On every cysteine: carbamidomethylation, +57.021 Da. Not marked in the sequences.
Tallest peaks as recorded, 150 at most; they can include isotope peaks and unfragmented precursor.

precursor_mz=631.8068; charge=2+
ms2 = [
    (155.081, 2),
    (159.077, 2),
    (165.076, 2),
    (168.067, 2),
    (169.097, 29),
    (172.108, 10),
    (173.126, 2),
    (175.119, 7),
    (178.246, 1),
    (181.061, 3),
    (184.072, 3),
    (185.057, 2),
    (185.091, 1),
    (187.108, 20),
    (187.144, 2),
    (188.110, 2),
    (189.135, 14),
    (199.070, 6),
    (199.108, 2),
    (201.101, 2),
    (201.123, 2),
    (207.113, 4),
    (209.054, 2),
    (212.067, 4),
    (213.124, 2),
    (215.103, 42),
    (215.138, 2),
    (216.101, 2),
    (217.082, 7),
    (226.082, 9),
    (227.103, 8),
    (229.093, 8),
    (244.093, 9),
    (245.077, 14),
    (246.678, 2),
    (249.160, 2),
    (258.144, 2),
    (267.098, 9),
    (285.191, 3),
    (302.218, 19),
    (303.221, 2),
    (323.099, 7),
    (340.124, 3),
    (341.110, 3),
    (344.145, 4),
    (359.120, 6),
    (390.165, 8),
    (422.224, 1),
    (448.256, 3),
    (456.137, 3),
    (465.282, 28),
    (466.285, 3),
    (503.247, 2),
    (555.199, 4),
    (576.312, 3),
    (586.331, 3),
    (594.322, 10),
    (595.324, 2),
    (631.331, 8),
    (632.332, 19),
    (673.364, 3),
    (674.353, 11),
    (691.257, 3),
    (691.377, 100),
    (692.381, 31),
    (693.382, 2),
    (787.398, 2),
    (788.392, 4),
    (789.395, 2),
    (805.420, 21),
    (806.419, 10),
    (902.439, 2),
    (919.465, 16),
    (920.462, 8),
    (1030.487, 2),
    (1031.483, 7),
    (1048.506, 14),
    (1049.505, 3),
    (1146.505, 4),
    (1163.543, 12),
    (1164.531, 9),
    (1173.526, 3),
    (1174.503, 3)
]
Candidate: VDENNPEYLR[Methyl]
Assignment confidence: probable
Could also be: -
Precursor mass error: +4.1 ppm; Share of listed intensity explained: 76%; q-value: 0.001; Protein match: Alpha-adducin (Add1, Q9QYC0); Protein positions: 28-37; Organism: Mus musculus; Precursor neutral mass: 1261.599 Da; Order not shown by the fragments: none
What each peak is: 172.108 y1-NH3, 187.108 a2, 188.110 a2+i, 189.135 y1, 199.108 internal-PE-CO, 215.103 b2, 217.082 internal-DE-CO, 226.082 internal-EN-H2O, 227.103 internal-PE, 229.093 internal-NN, 244.093 internal-EN, 245.077 internal-DE, 285.191 y2-NH3, 302.218 y2, 303.221 y2+i, 341.110 internal-DEN-H2O, 344.145 b3, 359.120 internal-DEN, 390.165 internal-PEY, 448.256 y3-NH3, 465.282 y3, 466.285 y3+i, 503.247 internal-PEYL, 555.199 b5-NH3, 576.312 y4-H2O, 594.322 y4, 595.324 y4+i, 673.364 y5-H2O, 674.353 y5-NH3, 691.377 y5, 692.381 y5+i, 693.382 y5+2i, 788.392 y6-NH3, 789.395 y6-NH3+i, 805.420 y6, 806.419 y6+i, 902.439 y7-NH3, 919.465 y7, 920.462 y7+i, 1030.487 y8-H2O, 1031.483 y8-NH3, 1048.506 y8, 1049.505 y8+i, 1146.505 y9-NH3, 1163.543 y9

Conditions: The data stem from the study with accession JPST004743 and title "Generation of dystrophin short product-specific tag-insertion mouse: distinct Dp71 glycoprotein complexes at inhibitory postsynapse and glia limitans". Taxon: Mus musculus. For digestion, trypsin was used. Fragmentation by HCD; spectra measured on Q Exactive.